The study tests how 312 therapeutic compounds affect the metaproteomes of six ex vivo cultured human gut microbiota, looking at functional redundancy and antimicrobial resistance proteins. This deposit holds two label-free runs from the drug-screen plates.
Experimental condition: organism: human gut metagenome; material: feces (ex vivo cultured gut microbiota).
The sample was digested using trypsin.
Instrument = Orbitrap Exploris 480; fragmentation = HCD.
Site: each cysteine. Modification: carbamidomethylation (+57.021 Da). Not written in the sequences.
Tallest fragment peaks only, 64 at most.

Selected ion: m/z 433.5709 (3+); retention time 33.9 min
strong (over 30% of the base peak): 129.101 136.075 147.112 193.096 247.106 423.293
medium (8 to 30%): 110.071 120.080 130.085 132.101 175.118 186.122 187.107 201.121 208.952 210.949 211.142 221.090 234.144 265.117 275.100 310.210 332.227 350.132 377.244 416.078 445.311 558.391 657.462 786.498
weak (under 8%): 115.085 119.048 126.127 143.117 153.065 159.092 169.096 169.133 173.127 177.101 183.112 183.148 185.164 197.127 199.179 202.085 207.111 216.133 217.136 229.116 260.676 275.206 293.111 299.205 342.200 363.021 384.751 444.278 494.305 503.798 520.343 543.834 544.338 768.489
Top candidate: EYGYEVLLGKK, high
Mods: none
Formula: C61H95N13O18
Theoretical neutral mass: 1297.6918 Da
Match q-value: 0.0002
Identified fragments: [(129.101, "y1-H2O"), (130.085, "y1-NH3"), (136.075, "Imm-Y"), (147.112, "y1"), (265.117, "a2"), (275.100, "b2-H2O"), (275.206, "y2"), (293.111, "b2"), (299.205, "int LGK"), (332.227, "y3"), (342.200, "int EVL"), (350.132, "b3"), (384.751, "y7-H2O++"), (445.311, "y4"), (503.798, "y9++"), (558.391, "y5"), (657.462, "y6"), (768.489, "y7-H2O"), (786.498, "y7")]